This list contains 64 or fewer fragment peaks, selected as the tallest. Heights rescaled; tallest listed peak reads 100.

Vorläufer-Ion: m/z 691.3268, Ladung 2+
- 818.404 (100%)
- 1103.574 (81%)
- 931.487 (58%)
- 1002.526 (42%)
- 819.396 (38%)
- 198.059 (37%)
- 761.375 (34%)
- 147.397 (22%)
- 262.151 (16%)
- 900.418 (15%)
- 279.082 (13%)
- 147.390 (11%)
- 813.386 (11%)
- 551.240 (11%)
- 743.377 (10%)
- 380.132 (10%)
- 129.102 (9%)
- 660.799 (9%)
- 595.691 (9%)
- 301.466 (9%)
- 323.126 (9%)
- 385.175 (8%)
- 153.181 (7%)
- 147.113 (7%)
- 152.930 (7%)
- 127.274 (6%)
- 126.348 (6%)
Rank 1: MM[+15.9949]TALGPISSDSR
Probability correct: 60%
Could also be: M[+15.9949]MTALGPISSDSR (prob. 35%)
The peaks do not settle the modification site.
Assigned peaks, taking the likeliest candidate:
- 262.151: y2 +SR
- 551.240: y5 +SSD
- 761.375: y7 +PI
- 818.404: y8 +G
- 931.487: y9 +L
- 1002.526: y10 +A
- 1103.574: y11 +T
- 279.082: b2 +MM[+15.9949]
- 380.132: b3 +T
- 743.377: y7-18

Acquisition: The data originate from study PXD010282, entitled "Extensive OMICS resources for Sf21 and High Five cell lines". Species in the dataset: Spodoptera frugiperda and Trichoplusia ni. Recorded for this sample: strain: High Five; material: cells; extract: tryptic peptides, high pH reversed-phase prefractionated; method: MaxQuant Andromeda peak list, HCD FTMS. Enzyme used for proteolysis: trypsin. Fragment m/z values are singly charged equivalents where a charge could be assigned, and as recorded otherwise.